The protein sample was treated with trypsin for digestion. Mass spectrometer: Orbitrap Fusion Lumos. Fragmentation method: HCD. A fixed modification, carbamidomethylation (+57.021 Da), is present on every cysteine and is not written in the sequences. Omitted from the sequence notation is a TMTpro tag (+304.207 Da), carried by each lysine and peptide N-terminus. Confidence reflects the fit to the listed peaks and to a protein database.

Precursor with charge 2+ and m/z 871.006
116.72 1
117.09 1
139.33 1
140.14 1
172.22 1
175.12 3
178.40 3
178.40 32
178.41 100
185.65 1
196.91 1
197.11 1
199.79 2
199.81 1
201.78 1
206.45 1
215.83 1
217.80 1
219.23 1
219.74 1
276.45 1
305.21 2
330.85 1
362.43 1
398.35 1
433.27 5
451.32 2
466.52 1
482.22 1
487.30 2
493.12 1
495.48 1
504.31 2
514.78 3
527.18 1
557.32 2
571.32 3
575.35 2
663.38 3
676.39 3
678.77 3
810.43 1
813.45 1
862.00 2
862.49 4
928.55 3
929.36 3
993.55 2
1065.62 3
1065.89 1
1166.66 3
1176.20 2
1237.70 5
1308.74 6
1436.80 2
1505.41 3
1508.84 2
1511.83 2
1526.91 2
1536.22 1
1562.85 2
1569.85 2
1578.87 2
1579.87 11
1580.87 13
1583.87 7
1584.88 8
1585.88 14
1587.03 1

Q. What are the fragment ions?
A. y1 +R at 175.12, y4 +ALQ at 487.30, y8 at 928.55, y9 +H at 1065.62, y10 +T at 1166.66, y11 +A at 1237.70, y12 +A at 1308.74, b1 +Q at 433.27, b2 +A at 504.31, b3 +A at 575.35, b4 +T at 676.39, b5 +H at 813.45, b7^2+ +TN at 514.78, b8^2+ +I at 571.32, b10^2+ +IA at 663.38, precursor-H2O^2+ at 862.00, precursor-NH3^2+ at 862.49, cleaved tag at 305.21

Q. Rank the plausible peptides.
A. QAATHTNIIALQR (0.99)

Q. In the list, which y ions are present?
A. y1, y4, y8, y9, y10, y11 and y12.

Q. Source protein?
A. Very large A-kinase anchor protein (CRYBG3, Q68DQ2), residues 486 to 498.

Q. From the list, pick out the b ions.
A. b1, b2, b3, b4, b5, b7, b8 and b10.

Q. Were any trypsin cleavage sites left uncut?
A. No missed cleavages.